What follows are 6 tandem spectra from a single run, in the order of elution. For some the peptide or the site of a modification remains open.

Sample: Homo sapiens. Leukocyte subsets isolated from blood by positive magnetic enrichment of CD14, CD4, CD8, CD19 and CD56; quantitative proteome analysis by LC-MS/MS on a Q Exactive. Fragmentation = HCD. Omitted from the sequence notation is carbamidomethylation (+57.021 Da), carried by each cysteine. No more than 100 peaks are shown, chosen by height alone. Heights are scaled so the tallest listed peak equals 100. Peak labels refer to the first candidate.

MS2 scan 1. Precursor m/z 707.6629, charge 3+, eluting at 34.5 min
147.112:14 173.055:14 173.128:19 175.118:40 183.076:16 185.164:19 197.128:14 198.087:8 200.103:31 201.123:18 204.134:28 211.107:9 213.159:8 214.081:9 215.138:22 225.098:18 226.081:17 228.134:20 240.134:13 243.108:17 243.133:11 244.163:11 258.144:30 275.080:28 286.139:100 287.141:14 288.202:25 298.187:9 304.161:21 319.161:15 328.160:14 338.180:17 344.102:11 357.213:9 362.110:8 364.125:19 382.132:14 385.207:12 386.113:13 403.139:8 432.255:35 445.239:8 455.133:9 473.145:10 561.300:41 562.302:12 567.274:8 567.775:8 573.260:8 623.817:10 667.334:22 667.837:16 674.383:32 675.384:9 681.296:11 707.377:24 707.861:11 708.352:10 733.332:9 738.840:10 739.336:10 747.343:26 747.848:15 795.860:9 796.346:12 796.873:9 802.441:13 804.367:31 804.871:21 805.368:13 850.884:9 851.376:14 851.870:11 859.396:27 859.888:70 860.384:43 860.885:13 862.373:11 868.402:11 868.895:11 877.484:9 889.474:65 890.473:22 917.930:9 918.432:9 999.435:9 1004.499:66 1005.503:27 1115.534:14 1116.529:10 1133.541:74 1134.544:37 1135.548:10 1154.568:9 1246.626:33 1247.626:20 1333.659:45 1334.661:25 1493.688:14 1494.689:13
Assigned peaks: 173.06 = b2, 173.13 = internal SL-CO, 175.12 = y1, 185.16 = internal IV-CO, 201.12 = internal SL, 213.16 = internal IV, 215.14 = internal LE-CO, 228.13 = internal VQ, 243.11 = internal QN, 243.13 = internal LE, 258.14 = a3, 275.08 = internal NC, 286.14 = b3, 287.14 = b3+i, 304.16 = y2, 344.10 = internal NCS-H2O, 357.21 = a4, 362.11 = internal NCS, 385.21 = b4, 403.14 = internal QNC, 432.26 = y3, 445.24 = y7^2, 561.30 = y4, 562.30 = y4+i, 567.27 = y9^2, 567.78 = y9^2+i, 623.82 = y10^2, 667.33 = y11^2, 667.84 = y11^2+i, 674.38 = y5, 675.38 = y5+i, 738.84 = y12-NH3^2, 739.34 = y12-NH3^2+i, 747.34 = y12^2, 747.85 = y12^2+i, 795.86 = y13-NH3^2, 802.44 = y6, 804.37 = y13^2, 804.87 = y13^2+i, 805.37 = y13^2+2i, 859.40 = y14-H2O^2, 859.89 = y14-NH3^2, 860.38 = y14-NH3^2+i, 860.89 = y14-NH3^2+2i, 868.40 = y14^2, 889.47 = y7, 890.47 = y7+i, 917.93 = y15^2, 918.43 = y15^2+i, 1004.50 = y8, 1005.50 = y8+i, 1115.53 = y9-H2O, 1116.53 = y9-H2O+i, 1133.54 = y9, 1134.54 = y9+i, 1135.55 = y9+2i, 1246.63 = y10, 1247.63 = y10+i, 1333.66 = y11, 1334.66 = y11+i, 1493.69 = y12, 1494.69 = y12+i
Peptide call: GDIVQNCSLEDSQIEKER with an M+1 precursor
Posterior probability: 65%
Alternative assignments: GDIVQ(+0.98)NCSLEDSQIEKER (20%)
Deamidation and a 13C precursor both add about 1 Da.
Protein match: Cytochrome b-c1 complex subunit 1, mitochondrial (UQCRC1, P31930) | Protein positions: 148-165

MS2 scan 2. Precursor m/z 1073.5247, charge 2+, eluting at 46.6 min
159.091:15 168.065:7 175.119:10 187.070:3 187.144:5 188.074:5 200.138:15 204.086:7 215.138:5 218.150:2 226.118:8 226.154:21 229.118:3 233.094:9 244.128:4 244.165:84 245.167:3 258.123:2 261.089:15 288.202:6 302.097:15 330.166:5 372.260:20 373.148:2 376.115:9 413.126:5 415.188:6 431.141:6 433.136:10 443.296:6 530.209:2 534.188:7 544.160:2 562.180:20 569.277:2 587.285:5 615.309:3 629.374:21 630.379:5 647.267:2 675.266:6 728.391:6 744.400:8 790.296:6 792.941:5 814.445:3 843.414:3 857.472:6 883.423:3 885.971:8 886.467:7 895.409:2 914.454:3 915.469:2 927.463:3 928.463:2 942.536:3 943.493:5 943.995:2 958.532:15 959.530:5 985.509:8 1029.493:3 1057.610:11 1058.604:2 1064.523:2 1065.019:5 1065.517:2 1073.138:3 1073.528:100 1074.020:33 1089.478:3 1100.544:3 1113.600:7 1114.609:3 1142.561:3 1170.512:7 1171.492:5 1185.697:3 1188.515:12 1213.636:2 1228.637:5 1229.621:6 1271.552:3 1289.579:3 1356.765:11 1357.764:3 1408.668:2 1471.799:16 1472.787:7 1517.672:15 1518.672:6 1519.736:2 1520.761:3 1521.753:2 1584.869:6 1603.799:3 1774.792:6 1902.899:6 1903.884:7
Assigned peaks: 159.09 = immonium W, 187.07 = internal GE, 187.14 = internal TL-CO, 200.14 = internal AK, 215.14 = internal TL, 226.15 = y2-H2O, 229.12 = internal ID, 233.09 = a2, 244.17 = y2, 245.17 = y2+i, 258.12 = internal WA, 261.09 = b2, 302.10 = internal EDG, 330.17 = internal TLD, 372.26 = y3, 373.15 = internal DWA, 376.12 = b3, 431.14 = internal EDGE, 433.14 = b4, 443.30 = y4, 534.19 = a5, 562.18 = b5, 629.37 = y5, 630.38 = y5+i, 647.27 = a6, 675.27 = b6, 744.40 = y6, 790.30 = b7, 792.94 = y14^2, 885.97 = y16^2, 886.47 = y16^2+i, 943.49 = y17^2, 944.00 = y17^2+i, 958.53 = y8, 959.53 = y8+i, 1057.61 = y9, 1058.60 = y9+i, 1064.52 = precursor-H2O^2, 1065.02 = precursor-NH3^2, 1065.52 = precursor-NH3^2+i, 1073.53 = precursor^2, 1074.02 = precursor^2+i, 1170.51 = b11-H2O, 1171.49 = b11-NH3, 1185.70 = y10, 1188.52 = b11, 1271.55 = b12-H2O, 1289.58 = b12, 1356.77 = y12, 1357.76 = y12+i, 1471.80 = y13, 1517.67 = b14, 1518.67 = b14+i, 1584.87 = y14, 1774.79 = b16, 1902.90 = b17
Peptide call: MEDGEIDGNKVTLDWAKPK
Posterior probability: 99%
Modifications: none | Molecular formula: C93H148N24O32S | Protein match: Nucleolin (NCL, P19338) | Protein positions: 630-648

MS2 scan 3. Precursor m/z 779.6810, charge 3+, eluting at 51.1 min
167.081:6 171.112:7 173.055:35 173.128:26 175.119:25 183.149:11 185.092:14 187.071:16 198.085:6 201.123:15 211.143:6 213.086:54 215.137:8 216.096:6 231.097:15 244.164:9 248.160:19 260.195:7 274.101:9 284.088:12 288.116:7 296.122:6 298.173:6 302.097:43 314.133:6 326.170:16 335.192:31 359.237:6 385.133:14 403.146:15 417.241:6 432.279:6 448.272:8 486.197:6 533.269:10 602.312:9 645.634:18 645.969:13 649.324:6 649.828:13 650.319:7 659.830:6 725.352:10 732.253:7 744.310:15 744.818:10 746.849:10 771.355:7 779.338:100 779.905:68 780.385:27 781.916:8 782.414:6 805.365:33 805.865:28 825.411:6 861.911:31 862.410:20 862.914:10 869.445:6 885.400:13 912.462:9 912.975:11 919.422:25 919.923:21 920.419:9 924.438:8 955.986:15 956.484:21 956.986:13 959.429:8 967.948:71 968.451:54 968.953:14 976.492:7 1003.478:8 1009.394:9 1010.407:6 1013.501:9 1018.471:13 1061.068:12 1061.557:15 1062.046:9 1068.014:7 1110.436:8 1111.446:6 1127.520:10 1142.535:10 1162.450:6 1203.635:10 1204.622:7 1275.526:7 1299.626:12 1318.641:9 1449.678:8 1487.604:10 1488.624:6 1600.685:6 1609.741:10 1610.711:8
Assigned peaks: 173.06 = b2, 248.16 = y2, 274.10 = a3, 284.09 = b3-H2O, 288.12 = internal GET, 296.12 = internal TPD-H2O, 302.10 = b3, 314.13 = internal TPD, 326.17 = internal PDI, 335.19 = y3, 385.13 = b4-H2O, 403.15 = b4, 448.27 = y4, 486.20 = internal PDIC, 602.31 = y10^2, 659.83 = y11^2, 725.35 = y12^2, 805.37 = y13^2, 805.87 = y13^2+i, 861.91 = y14^2, 862.41 = y14^2+i, 862.91 = y14^2+2i, 919.42 = y15^2, 919.92 = y15^2+i, 920.42 = y15^2+2i, 959.43 = y16-NH3^2, 967.95 = y16^2, 968.45 = y16^2+i, 968.95 = y16^2+2i, 976.49 = y8, 1018.47 = y17^2, 1203.64 = y10, 1318.64 = y11, 1449.68 = y12, 1609.74 = y13
Peptide call: DGETPDICMDNIRENEISTK
Posterior probability: 99%
Modifications: only the fixed ones | Molecular formula: C93H153N27O39S2 | Protein match: Protein EVI2B (EVI2B, P34910) | Protein positions: 246-265

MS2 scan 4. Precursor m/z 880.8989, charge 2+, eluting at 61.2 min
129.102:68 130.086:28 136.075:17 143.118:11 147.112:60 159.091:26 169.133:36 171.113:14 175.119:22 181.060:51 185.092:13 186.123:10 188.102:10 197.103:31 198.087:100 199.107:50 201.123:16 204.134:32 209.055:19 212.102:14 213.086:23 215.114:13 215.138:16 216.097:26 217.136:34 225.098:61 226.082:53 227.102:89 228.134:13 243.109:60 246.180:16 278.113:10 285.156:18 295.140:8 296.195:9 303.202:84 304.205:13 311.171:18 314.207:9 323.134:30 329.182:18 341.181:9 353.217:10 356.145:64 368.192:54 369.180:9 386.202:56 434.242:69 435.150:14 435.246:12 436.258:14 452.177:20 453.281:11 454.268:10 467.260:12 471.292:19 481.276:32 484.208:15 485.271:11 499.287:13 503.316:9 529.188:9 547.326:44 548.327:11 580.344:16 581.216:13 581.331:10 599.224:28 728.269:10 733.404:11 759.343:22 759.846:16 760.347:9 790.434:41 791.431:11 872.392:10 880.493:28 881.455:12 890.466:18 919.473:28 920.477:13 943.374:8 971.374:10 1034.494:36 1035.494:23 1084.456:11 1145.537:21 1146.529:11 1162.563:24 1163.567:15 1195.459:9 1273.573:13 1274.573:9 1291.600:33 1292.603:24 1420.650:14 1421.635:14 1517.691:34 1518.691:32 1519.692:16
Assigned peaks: 129.10 = y1-H2O, 130.09 = y1-NH3, 147.11 = y1, 159.09 = immonium W, 215.11 = a2, 225.10 = b2-H2O, 226.08 = b2-NH3, 243.11 = b2, 246.18 = y2, 303.20 = y3, 304.21 = y3+i, 323.13 = b3-NH3, 356.15 = internal PEE, 434.24 = y4, 435.25 = y4+i, 452.18 = b4-NH3, 547.33 = y5, 548.33 = y5+i, 581.22 = b5-NH3, 728.27 = internal PEEQDE, 733.40 = y6, 759.34 = y13^2, 759.85 = y13^2+i, 760.35 = y13^2+2i, 790.43 = y7, 791.43 = y7+i, 919.47 = y8, 920.48 = y8+i, 1034.49 = y9, 1035.49 = y9+i, 1145.54 = y10-NH3, 1162.56 = y10, 1163.57 = y10+i, 1195.46 = b10-H2O, 1273.57 = y11-H2O, 1274.57 = y11-H2O+i, 1291.60 = y11, 1292.60 = y11+i, 1420.65 = y12, 1517.69 = y13, 1518.69 = y13+i, 1519.69 = y13+2i
Peptide call: QNPEEQDEGWLMGVK with an M+1 precursor
Posterior probability: 90%
Modifications: none | Molecular formula: C75H114N20O27S | Protein match: Myc box-dependent-interacting protein 1 (BIN1, O00499) | Protein positions: 553-567

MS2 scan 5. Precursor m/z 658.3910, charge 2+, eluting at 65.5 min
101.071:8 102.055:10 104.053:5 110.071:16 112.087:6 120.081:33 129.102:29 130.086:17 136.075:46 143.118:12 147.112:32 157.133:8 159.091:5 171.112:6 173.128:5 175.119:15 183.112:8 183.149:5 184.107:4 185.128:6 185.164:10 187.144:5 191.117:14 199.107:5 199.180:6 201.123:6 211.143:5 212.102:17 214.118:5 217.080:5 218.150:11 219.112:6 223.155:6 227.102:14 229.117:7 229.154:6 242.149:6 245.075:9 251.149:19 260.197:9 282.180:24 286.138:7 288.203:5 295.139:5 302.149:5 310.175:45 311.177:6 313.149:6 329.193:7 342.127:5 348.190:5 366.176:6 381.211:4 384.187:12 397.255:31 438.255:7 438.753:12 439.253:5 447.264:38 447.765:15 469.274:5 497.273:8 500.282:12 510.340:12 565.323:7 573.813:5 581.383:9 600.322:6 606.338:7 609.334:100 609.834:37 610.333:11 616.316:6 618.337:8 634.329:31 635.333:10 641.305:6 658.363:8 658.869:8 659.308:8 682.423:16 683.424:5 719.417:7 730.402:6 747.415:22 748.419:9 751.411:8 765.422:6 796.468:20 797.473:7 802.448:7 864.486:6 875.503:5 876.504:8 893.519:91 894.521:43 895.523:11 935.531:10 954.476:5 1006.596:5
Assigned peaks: 101.07 = immonium Q, 110.07 = immonium H, 129.10 = y1-H2O, 130.09 = y1-NH3, 147.11 = y1, 183.11 = a2, 260.20 = y2, 282.18 = a3, 295.14 = internal PNT-H2O, 310.18 = b3, 311.18 = b3+i, 313.15 = internal PNT, 384.19 = internal PNTA, 397.26 = y3, 438.26 = y8-H2O^2, 438.75 = y8-NH3^2, 439.25 = y8-NH3^2+i, 447.26 = y8^2, 447.77 = y8^2+i, 497.27 = internal PNTAL, 510.34 = y4, 634.33 = internal PNTALH, 635.33 = internal PNTALH+i, 682.42 = y6, 683.42 = y6+i, 796.47 = y7, 797.47 = y7+i, 875.50 = y8-H2O, 893.52 = y8, 894.52 = y8+i, 895.52 = y8+2i, 1006.60 = y9
Peptide call: (-17.03)-QVVLPNTALHLK
Posterior probability: 99%
Modifications: cyclisation to pyroglutamate on the N-terminus | Molecular formula: C61H102N16O16 | Protein match: Major vault protein (MVP, Q14764) | Protein positions: 113-124

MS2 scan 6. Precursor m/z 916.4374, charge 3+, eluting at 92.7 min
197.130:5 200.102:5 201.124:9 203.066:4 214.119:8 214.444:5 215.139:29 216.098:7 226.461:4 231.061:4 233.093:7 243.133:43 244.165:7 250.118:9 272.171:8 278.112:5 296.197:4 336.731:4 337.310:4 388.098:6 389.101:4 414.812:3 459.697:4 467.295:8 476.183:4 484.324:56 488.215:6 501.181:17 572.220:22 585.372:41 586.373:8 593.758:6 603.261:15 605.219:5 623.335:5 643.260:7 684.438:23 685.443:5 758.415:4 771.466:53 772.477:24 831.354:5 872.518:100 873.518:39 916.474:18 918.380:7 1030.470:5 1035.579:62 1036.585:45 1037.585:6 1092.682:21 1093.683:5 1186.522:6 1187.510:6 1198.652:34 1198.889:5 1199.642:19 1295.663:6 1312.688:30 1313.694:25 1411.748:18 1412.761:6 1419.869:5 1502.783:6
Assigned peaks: 197.13 = internal PV, 201.12 = internal VT, 214.12 = internal VN, 215.14 = a2, 216.10 = internal NT, 233.09 = internal TM, 243.13 = b2, 250.12 = internal NY-CO, 278.11 = internal NY, 467.30 = y4-NH3, 476.18 = internal EMNT, 484.32 = y4, 488.22 = b4, 585.37 = y5, 586.37 = y5+i, 684.44 = y6, 685.44 = y6+i, 771.47 = y7, 772.48 = y7+i, 872.52 = y8, 873.52 = y8+i, 918.38 = b8, 1035.58 = y9, 1036.59 = y9+i, 1037.59 = y9+2i, 1198.65 = y10, 1295.66 = y11-NH3, 1312.69 = y11, 1313.69 = y11+i, 1411.75 = y12, 1412.76 = y12+i
Peptide call: IEMNTEEAANTMVNYYTSVTPVLR with an M+1 precursor
Posterior probability: 75%
Alternative assignments: IEMNTEEAAN(+0.98)TMVNYYTSVTPVLR (10%)
Deamidation and a 13C precursor both add about 1 Da.
Protein match: Polypyrimidine tract-binding protein 1 (PTBP1, P26599) | Protein positions: 99-122